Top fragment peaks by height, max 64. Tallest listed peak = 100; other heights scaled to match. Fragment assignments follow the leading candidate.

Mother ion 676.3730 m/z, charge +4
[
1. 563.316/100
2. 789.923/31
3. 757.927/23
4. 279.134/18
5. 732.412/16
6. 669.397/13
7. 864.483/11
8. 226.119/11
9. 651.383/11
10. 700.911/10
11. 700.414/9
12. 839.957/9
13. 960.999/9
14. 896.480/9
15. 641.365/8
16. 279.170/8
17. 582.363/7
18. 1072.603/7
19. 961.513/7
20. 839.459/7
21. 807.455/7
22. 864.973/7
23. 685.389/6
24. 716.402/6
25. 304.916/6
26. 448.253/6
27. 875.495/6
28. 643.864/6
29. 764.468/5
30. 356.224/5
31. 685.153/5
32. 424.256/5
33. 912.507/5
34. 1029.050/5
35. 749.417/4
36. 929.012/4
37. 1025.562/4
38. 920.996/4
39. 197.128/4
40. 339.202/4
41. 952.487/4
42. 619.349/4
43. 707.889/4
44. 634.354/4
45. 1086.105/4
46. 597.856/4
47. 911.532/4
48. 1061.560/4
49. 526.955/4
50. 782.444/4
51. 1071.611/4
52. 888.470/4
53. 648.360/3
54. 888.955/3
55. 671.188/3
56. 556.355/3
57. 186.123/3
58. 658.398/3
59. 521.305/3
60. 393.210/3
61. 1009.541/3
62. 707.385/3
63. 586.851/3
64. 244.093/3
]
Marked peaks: 732.412: y12++, 789.923: y13++, 526.955: y13+++, 839.459: y14++, 896.480: y15++, 960.999: y16++, 582.363: b5, 669.397: b6, 911.532: b8, 1025.562: b9, 700.414: y12-CH4SO++, 757.927: y13-CH4SO++, 807.455: y14-CH4SO++, 864.483: y15-CH4SO++, 952.487: y16-NH3++, 651.383: b6-H2O, 764.468: b7-H2O, 700.911: y12-CH4SO++ M+1, 839.957: y14++ M+1
Peptide candidates:
  (ac)-ALNKLSIENVDLNGKRVLM(ox)RVDF | 0.90
Mass error: +1.6 ppm; Backbone bonds with an ion: 7 of 22; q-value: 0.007; Protein: Phosphoglycerate kinase (HERILL_LOCUS10531, A0A7R8UWD7); Protein positions: 2-24; Species: Hermetia illucens; Residues whose order the peaks leave open: A1-L5, L12-F23

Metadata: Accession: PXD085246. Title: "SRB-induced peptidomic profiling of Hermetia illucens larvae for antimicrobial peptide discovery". The sample was obtained from Hermetia illucens. Sample conditions: material: whole larvae; time: fifth-instar larvae, 24 h after challenge; treatment: untreated control; extract: 8 M urea lysate, ultrafiltration filtrate (peptides). The analysis was done without digesting the sample with a protease. Instrument used: Q Exactive HF-X. Fragmentation used: HCD.